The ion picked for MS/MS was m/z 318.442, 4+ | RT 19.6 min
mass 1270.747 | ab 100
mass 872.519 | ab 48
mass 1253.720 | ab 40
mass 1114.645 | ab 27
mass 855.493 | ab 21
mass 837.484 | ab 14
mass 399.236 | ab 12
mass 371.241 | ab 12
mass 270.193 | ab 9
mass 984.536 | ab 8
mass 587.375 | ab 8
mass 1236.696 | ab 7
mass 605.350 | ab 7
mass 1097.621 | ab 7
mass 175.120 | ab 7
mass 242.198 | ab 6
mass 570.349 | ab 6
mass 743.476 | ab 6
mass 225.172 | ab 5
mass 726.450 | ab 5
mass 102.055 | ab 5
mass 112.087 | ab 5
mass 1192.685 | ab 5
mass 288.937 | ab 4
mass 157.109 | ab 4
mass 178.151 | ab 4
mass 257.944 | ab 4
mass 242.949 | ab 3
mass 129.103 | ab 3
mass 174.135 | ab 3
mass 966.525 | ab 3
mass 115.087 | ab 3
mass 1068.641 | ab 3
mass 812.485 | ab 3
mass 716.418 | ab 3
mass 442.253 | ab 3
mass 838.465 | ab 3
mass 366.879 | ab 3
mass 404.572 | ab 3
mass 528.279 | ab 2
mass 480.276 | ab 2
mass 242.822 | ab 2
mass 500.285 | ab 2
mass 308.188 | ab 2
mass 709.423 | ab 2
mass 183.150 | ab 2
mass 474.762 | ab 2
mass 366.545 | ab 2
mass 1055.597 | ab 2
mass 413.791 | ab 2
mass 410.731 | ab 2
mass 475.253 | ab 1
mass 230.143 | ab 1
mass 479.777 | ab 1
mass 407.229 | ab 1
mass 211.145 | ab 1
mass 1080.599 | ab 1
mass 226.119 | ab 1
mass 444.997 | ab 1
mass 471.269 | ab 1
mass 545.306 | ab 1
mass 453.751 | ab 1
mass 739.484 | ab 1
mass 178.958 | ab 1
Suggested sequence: RLEERKRQR - 0.99
Calculated mass: 1269.7378 Da; Explained intensity: 66%; Bonds covered: 7 of 8; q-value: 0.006; Taxon: Homo sapiens; Precursor neutral mass: 1269.739 Da; Residues whose order the peaks leave open: R7-Q8
What each peak is: {"102.055": "immonium E", "112.087": "immonium R-17", "157.109": "y(1)-18", "175.120": "y(1)", "230.143": "y(3)^2+", "242.198": "a(2)", "270.193": "b(2)", "371.241": "a(3)", "399.236": "b(3)", "442.253": "y(3)-17", "500.285": "a(4)", "528.279": "b(4)", "570.349": "y(4)-17", "587.375": "y(4)", "726.450": "y(5)-17", "743.476": "y(5)", "855.493": "y(6)-17", "872.519": "y(6)", "984.536": "y(7)-17", "1097.621": "y(8)-17", "1114.645": "y(8)", "1270.747": "p"}

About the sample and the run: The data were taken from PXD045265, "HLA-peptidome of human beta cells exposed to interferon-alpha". This one is from Homo sapiens. Sample conditions: strain: ECN90 beta-cell line; material: pancreatic beta cells; treatment: interferon-alpha; fraction: even HPLC fractions pool. The experiment did not involve protease digestion of the sample. Source instrument: Q Exactive HF.